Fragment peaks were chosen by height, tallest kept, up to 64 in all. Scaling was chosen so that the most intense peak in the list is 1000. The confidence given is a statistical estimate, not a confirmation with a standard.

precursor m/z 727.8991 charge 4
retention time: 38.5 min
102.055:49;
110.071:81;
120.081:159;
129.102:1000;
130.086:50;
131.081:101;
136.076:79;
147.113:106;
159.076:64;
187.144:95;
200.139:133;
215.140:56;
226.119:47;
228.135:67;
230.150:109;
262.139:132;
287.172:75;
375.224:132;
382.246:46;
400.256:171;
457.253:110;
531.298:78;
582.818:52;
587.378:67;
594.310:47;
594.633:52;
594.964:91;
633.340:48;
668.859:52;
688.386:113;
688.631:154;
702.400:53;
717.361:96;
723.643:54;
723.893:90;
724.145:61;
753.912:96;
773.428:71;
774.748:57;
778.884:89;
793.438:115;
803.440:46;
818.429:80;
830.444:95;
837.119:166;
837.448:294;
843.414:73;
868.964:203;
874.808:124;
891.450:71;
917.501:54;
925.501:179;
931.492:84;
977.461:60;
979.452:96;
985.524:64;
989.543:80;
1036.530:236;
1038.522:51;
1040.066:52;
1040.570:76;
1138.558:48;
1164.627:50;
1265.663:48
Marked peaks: y(1) +K 147.113; y(2) +D 262.139; y(3) +L 375.224; y(5) +LV 587.378; y(6) +D 702.400; y(9) +GNY 1036.530; y(10) +K 1164.627; y(10)^2 582.818; y(11) +T 1265.663; y(11)^2 633.340; y(12)^2 +A 668.859; y(14)^2 +GI 753.912; y(15)^2 +E 818.429; y(16)^2 +T 868.964; y(17)^2 +I 925.501; y(18)^2 +K 989.543; y(19)^2 +T 1040.066; y(22)^3 +GEI 793.438; y(23)^3 +M 837.119; y(24)^3 +I 874.808; y(25)^3 +K 917.501; y(25)^4 688.386; b(2) +SA 159.076; b(3) +K 287.172; b(4) +I 400.256; b(5) +M 531.298; b(7) +GE 717.361; b(8) +I 830.444; b(9) +T 931.492; b(22)^3 774.748; y(1)-H2O 129.102; y(1)-NH3 130.086; b(4)-H2O 382.246; a(2) 131.081; prec-NH3^4 723.643; int. IT-CO 187.144; int. AK 200.139; int. IT 215.140; int. TK 230.150; imm. E 102.055; imm. Y 136.076; y(25)^4 isotope 688.631; prec-NH3^4 isotope 723.893; prec-NH3^4 2nd isotope 724.145; y(23)^3 isotope 837.448; y(19)^2 isotope 1040.570
Best match: SAKIMGEITKITEGIATKGNYDLVLDK, near certain
Modified residues: none
Bonds covered: 20 of 26
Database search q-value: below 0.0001
Protein match: Outer membrane chaperone Skp (OmpH) (Amuc_0405, B2UND1)
Residues: 130-156
Organism: Akkermansia muciniphila
Precursor neutral mass: 2907.567 Da

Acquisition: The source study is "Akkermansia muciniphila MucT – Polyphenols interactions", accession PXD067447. The biological source of the sample is Akkermansia muciniphila ATCC BAA-835. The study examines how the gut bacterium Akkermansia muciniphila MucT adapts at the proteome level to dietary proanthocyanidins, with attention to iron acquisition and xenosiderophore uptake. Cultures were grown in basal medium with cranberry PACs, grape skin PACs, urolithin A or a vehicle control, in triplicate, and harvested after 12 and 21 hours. The sample: strain: MucT (ATCC BAA-835); material: cells; medium: basal medium; treatment: vehicle control; time: 21 h. The protein sample was treated with trypsin for digestion. MS2 spectra: HCD, acquired on Orbitrap Exploris 480.